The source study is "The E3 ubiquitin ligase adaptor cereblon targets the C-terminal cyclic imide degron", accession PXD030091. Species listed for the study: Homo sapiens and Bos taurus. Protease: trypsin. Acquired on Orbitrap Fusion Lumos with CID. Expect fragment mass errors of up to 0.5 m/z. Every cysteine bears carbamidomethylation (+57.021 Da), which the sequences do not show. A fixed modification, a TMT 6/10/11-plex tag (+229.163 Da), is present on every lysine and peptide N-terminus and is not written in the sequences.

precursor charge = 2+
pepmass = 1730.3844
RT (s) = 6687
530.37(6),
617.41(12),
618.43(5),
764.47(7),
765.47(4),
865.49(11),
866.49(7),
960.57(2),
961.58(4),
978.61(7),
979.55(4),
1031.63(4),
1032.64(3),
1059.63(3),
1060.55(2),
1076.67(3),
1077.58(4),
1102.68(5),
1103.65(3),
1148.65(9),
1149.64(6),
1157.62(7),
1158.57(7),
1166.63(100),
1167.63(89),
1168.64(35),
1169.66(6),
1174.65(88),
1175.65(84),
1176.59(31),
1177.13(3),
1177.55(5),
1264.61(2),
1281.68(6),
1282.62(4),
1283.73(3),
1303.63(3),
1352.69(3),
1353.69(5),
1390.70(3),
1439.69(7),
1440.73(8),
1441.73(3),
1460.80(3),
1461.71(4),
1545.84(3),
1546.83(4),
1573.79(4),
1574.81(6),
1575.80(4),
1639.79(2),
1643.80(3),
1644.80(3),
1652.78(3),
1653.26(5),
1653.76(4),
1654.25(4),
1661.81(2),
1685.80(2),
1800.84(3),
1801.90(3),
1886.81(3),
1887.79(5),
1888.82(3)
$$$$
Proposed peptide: YRLPSNVDQSALSCSLSADGMLTFSGPK
Reliability: 0.99
Monoisotopic mass: 3458.7580 Da; Cleavages seen: 14 of 27; Species: Bos taurus; Order taken from the database: Y1-V7, Q9-A11, S13-C14, S15-L16, G20-M21, G26-K28
Peak annotations: 530.37 -> y3 +GPK | 617.41 -> y4 +S | 764.47 -> y5 +F | 865.49 -> y6 +T | 978.61 -> y7 +L | 1166.63 -> y9 +GM | 1281.68 -> y10 +D | 1352.69 -> y11 +A | 1439.69 -> y12 +S | 1639.79 -> y14 +SL | 1059.63 -> b7 | 1174.65 -> b8 +D | 1460.80 -> b11 +QSA | 1573.79 -> b12 +L | 961.58 -> y7-17 | 1148.65 -> y9-18 | 1264.61 -> y10-17 | 1157.62 -> b8-17 | 1643.80 -> b13-17 | 1031.63 -> a7 | 1545.84 -> a12 | 618.43 -> y4 isotope | 765.47 -> y5 isotope | 866.49 -> y6 isotope | 979.55 -> y7 isotope | 1167.63 -> y9 isotope | 1282.62 -> y10 isotope | 1644.80 -> b13-17 isotope